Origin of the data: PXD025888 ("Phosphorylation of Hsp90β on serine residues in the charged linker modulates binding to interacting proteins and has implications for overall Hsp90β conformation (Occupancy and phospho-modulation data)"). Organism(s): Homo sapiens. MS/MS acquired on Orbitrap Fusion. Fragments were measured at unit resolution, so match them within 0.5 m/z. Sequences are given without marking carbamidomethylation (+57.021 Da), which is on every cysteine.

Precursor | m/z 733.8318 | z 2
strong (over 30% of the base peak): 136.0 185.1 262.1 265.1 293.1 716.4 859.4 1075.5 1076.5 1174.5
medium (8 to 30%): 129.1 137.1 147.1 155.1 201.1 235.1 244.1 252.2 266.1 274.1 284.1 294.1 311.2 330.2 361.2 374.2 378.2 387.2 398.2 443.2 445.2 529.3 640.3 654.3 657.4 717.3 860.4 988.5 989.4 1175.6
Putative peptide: YEVSESDQMSGVK[Label:13C(6)15N(2)]
ID confidence: 0.99
Close rivals: nothing close
PTMs: a heavy SILAC label on K13; Elemental formula: C54[13C]6H95N13[15N]2O25S; Monoisotopic mass: 1465.6486 Da; Share of listed intensity explained: 56%; Backbone bonds with an ion: 10 of 12; Protein: Zinc finger protein 770 (ZNF770, Q6IQ21); Position in protein: 569-581; Neutral mass: 1465.649 Da
Peaks accounted for: [(155.1, "y1"), (265.1, "a2"), (293.1, "b2"), (311.2, "y3"), (374.2, "b3-H2O"), (387.2, "y7++"), (398.2, "y4"), (529.3, "y5"), (640.3, "y6-NH3"), (657.4, "y6"), (859.4, "y8"), (860.4, "y8 isotope"), (988.5, "y9"), (989.4, "y9 isotope"), (1075.5, "y10"), (1076.5, "y10 isotope"), (1174.5, "y11"), (1175.6, "y11 isotope")]